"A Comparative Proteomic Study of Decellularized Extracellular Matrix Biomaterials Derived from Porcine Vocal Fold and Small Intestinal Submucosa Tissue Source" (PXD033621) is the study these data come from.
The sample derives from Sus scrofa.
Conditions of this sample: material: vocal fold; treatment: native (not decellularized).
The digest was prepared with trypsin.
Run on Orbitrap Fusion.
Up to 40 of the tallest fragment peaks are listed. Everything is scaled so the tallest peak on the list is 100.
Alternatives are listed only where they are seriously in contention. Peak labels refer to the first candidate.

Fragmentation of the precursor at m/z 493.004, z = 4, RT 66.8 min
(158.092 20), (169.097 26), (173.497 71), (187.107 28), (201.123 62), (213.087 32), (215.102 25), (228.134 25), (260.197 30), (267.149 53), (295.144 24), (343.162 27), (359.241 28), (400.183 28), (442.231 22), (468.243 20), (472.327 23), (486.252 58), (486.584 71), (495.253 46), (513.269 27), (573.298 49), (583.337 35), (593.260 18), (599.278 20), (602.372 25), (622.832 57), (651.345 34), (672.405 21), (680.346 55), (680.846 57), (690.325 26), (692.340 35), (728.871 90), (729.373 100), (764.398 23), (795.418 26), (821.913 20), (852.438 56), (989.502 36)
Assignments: [(260.20, "y2"), (583.34, "y4"), (795.42, "y6"), (852.44, "y7"), (989.50, "y8"), (495.25, "y8 2+"), (573.30, "y10 2+"), (622.83, "y11 2+"), (680.35, "y12 2+"), (728.87, "y13 2+"), (486.25, "y13 3+"), (764.40, "y14 2+"), (215.10, "b2"), (442.23, "b4"), (513.27, "b5"), (187.11, "a2"), (169.10, "internal AP"), (213.09, "internal PD"), (228.13, "internal IN"), (343.16, "internal DIN"), (468.24, "internal PDVGV"), (486.58, "y13 3+ iso1"), (680.85, "y12 2+ iso1"), (729.37, "y13 2+ iso1")]
Ranking:
  VDINAPDVGVHGPDWHLK [secure, 99%]
Chemical formula: C89H133N25O26; Theoretical neutral mass: 1967.9854 Da; Matched intensity: 67%; Cleavages seen: 11 of 17; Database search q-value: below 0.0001; Residues whose order the peaks leave open: V1-D2, I3-N4, G9-V10, P13-D14, W15-H16, L17-K18